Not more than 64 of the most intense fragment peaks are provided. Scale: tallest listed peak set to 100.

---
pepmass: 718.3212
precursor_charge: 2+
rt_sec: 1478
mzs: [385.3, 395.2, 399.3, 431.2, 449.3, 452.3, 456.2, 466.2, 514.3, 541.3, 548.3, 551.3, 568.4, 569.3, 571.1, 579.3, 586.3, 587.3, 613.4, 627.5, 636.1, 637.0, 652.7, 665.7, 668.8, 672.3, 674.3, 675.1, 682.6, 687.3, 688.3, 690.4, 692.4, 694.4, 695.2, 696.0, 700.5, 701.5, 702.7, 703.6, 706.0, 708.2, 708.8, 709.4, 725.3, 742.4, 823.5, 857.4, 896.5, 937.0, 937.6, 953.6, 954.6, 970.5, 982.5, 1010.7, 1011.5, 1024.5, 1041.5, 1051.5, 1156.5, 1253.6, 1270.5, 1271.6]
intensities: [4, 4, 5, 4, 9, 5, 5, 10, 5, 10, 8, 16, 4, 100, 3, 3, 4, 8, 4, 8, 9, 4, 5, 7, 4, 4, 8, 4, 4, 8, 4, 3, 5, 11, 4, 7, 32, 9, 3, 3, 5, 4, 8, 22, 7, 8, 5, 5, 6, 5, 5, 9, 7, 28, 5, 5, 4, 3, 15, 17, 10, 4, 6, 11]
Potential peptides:
* GVDINNEDIADNF: 0.99
PTMs: none
Formula: C60H90N16O25
Monoisotopic mass: 1434.6263 Da
Intensity explained: 34%
Backbone bonds with an ion: 8 of 12
Protein's organism: Homo sapiens
Residues whose order the peaks leave open: G1-I4
Peak identities: 385.3 (b4), 395.2 (y3), 449.3 (y4-NH3), 466.2 (y4), 579.3 (y5), 613.4 (b6), 694.4 (y6), 695.2 (y6 iso1), 709.4 (parent-H2O^2), 725.3 (b7-NH3), 742.4 (b7), 823.5 (y7), 857.4 (b8), 953.6 (b9-NH3), 970.5 (b9), 1024.5 (b10-NH3), 1041.5 (b10), 1051.5 (y9), 1156.5 (b11), 1253.6 (b12-NH3), 1270.5 (b12)

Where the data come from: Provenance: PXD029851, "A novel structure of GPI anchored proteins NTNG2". The biological material was derived from Homo sapiens. Conditions of this sample: strain: Expi293F; material: purified protein from PI-PLC-released cell supernatant; genotype: transient expression of HA-NTNG2; extract: HA affinity purification, in-gel chymotrypsin digest. Digestion: chymotrypsin. The instrument was LTQ Orbitrap Velos. Expect fragment mass errors of up to 0.5 m/z.